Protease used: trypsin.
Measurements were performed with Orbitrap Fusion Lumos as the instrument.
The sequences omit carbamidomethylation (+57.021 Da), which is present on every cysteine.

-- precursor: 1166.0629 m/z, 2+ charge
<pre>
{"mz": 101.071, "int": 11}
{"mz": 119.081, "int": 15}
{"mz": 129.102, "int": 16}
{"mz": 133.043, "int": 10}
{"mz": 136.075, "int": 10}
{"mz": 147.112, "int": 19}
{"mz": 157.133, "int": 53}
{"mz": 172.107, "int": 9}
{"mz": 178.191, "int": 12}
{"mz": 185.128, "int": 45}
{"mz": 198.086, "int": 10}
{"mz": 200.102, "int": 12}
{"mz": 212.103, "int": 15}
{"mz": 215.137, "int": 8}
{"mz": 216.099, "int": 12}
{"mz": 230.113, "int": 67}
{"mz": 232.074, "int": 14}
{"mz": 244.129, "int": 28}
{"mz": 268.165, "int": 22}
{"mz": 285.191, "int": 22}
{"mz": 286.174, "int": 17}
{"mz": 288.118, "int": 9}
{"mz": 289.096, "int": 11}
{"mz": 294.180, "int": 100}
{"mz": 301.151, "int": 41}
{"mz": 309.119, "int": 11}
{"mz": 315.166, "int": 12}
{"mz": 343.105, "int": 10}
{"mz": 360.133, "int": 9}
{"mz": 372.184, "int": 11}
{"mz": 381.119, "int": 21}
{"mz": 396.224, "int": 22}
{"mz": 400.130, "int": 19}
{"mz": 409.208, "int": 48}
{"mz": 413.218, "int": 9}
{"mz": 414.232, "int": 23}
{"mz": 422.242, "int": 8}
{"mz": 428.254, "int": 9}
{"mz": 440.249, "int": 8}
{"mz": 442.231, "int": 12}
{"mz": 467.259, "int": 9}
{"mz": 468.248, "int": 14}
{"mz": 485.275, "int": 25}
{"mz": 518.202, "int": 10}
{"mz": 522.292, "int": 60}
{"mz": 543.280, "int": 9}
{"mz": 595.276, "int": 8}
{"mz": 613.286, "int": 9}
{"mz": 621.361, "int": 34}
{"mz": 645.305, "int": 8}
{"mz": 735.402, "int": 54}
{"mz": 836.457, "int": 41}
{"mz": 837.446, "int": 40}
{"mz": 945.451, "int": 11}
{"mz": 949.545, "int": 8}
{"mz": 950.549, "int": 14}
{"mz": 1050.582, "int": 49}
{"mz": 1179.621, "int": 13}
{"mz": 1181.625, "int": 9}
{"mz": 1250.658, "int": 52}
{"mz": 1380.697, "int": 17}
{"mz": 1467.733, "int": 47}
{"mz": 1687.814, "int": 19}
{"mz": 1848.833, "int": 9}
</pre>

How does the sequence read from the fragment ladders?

The precursor sits at m/z 1166.0629 with charge 2+, so the neutral mass is 2330.111 Da.

y ladder from the C-terminus, baseline water + proton = 19.018:
y1 147.112: +128.094 = K
y2 294.180: +147.068 = F
y3 409.208: +115.028 = D
y4 522.292: +113.084 = L/I
y5 621.361: +99.069 = V
y6 735.402: +114.041 = N
y7 836.457: +101.055 = T
y8 949.545: +113.088 = L/I
y9 1050.582: +101.037 = T
y10 1179.621: +129.039 = E
y11 1250.658: +71.037 = A
Delta mass, final y ion to intact peptide (MH+): 1080.46 = a stretch that the mass alone does not identify

The b ions, taken from the N-terminus, build up from a proton (1.007):
b2 185.128: +184.121 = a gap (could be A + L/I, in either order)
b3 286.174: +101.046 = T
b4 414.232: +128.058 = Q
b5 485.275: +71.043 = A
b6 645.305: +160.030 = C(+57.02)

Between the cleavages of b 645.305 and y 1250.658, by the precursor mass: 436.16 = a stretch that the mass alone does not identify

The steps fix [184.121 Da]TQAC[436.16 Da]AETLTNVLDFK, where a mass stands for residues that they leave open. L is written for L/I.

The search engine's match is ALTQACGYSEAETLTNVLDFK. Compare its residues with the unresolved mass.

The gap of 184.121 is AL, calculated 184.121.
The gap of 436.16 is GYSE, calculated 436.159.
The peptide's calculated mass is 2330.110 Da.

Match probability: 99%
Peak annotations: imm Q at 101.071 | y1-H2O at 129.102 | imm C(cam) at 133.043 | imm Y at 136.075 | y1 at 147.112 | a2 at 157.133 | int QA-CO at 172.107 | b2 at 185.128 | int TN-H2O at 198.086 | int QA at 200.102 | int TQ-H2O at 212.103 | int LT at 215.137 | int TN at 216.099 | int TQ at 230.113 | int AC at 232.074 | b3-H2O at 268.165 | b3 at 286.174 | int SEA at 288.118 | int ACG at 289.096 | y2 at 294.180 | int TQA at 301.151 | int TNV at 315.166 | int QAC at 360.133 | b4-H2O at 396.224 | y3 at 409.208 | b4 at 414.232 | int NVLD at 442.231 | b5-H2O at 467.259 | b5-NH3 at 468.248 | b5 at 485.275 | y4 at 522.292 | y5 at 621.361 | b6 at 645.305 | y6 at 735.402 | y7 at 836.457 | y8 at 949.545 | y9 at 1050.582 | y10 at 1179.621 | y11 at 1250.658